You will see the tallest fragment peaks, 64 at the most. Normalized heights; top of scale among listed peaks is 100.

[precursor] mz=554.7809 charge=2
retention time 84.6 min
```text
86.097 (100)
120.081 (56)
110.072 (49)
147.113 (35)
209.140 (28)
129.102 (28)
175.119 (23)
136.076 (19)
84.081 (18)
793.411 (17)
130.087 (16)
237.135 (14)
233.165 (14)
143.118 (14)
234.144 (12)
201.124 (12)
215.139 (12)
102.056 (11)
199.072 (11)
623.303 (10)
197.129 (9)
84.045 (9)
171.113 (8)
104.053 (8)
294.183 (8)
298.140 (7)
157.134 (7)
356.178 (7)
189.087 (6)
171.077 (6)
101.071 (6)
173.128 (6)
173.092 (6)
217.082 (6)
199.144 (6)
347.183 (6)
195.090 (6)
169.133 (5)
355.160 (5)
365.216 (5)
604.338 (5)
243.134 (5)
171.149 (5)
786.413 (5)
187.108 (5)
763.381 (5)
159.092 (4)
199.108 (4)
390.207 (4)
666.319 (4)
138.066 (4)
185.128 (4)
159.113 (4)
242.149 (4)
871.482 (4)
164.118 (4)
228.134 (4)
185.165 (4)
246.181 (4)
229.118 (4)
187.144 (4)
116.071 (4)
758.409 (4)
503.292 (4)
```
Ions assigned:
y1+ 147.113
y2+ 294.183
y3+ 365.216
y5+ 623.303
y7+ 793.411
b2+ 217.082
y1-H2O+ 129.102
y1-NH3+ 130.087
b2-H2O+ 199.072
b3-H2O+ 298.140
b4-H2O+ 355.160
a1+ 102.056
a2+ 189.087
int(GI-CO) 143.118
int(SV-CO) 159.113
int(GI) 171.113
int(SV) 187.108
int(IE-CO) 215.139
int(IE) 243.134
imm E-H2O 84.045
imm K-NH3 84.081
imm L/I 86.097
imm F 120.081
What it could be:
* ESVGIEEAFK [0.99]
Mods: none
Chemical formula: C49H77N11O18
Precursor mass error: +2.2 ppm
Share of listed intensity explained: 54%
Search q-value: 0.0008
Protein match: Ras-related protein Rab (glo-1, G5EBF0)
Taxon: Caenorhabditis elegans
Neutral mass: 1107.547 Da
Order taken from the database: E1-S2, G4-I5

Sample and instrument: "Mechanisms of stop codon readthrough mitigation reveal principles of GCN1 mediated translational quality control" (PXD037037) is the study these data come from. The study's record names Caenorhabditis elegans and Homo sapiens. Peptides were produced with trypsin as the protease. Fragmentation by HCD; spectra measured on Q Exactive HF.